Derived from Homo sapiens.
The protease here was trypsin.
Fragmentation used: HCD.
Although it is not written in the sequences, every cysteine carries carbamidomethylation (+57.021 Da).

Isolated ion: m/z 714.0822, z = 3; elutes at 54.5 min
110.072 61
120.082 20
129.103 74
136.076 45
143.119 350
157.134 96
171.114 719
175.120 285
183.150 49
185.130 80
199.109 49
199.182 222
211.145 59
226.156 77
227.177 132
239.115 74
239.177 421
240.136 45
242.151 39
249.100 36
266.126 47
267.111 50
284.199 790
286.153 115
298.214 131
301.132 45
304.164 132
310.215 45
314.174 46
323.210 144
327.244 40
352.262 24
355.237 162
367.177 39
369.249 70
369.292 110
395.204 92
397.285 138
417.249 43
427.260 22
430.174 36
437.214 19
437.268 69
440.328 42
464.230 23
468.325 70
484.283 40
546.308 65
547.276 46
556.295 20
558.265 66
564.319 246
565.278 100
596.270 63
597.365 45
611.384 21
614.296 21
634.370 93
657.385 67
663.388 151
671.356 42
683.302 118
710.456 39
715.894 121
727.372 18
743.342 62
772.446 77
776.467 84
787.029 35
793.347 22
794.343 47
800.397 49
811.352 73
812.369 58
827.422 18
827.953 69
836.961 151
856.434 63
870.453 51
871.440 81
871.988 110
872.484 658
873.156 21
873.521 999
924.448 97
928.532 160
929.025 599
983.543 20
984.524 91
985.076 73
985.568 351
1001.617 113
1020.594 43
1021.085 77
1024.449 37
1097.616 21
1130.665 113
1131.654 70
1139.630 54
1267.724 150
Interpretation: VAILAQ[Deamidated]LYHEKPLVFLER [near certain]
Modifications: deamidation on Q6 | Backbone bonds with an ion: 17 of 17 | Protein's organism: Homo sapiens
Ion assignments: 873.521: b8, 284.199: b3, 171.114: b2, 872.484: y14++, 929.025: y15++, 985.568: y16++, 143.119: a2, 175.120: y1, 564.319: y4, 199.182: int. IL-CO, 836.961: y13++, 663.388: y5, 1267.724: b11, 397.285: b4, 304.164: y2, 227.177: int. IL, 298.214: int. AIL, 715.894: y11++, 286.153: y2-H2O, 1130.665: y9, 1001.617: y8, 369.292: a4, 157.134: int. AI-CO, 634.370: y10++, 395.204: int. HEK, 776.467: y6, 185.130: int. AI, 772.446: y12++, 226.156: int. KP, 1021.085: y17++, 239.115: int. HE-CO, 468.325: b5, 437.268: y7++, 827.953: y13-H2O++, 657.385: y16+++, 546.308: y4-H2O, 110.072: immonium H, 211.145: int. PL, 1139.630: b10, 267.111: int. HE, 183.150: int. PL-CO, 314.174: int. LAQ[Deamidated], 597.365: b6, 310.215: int. PLV, 301.132: int. YH, 136.076: immonium Y, 417.249: y3, 440.328: a5, 710.456: b7, 430.174: int. YHE, 249.100: int. HE-H2O, 427.260: int. ILAQ[Deamidated], 120.082: immonium F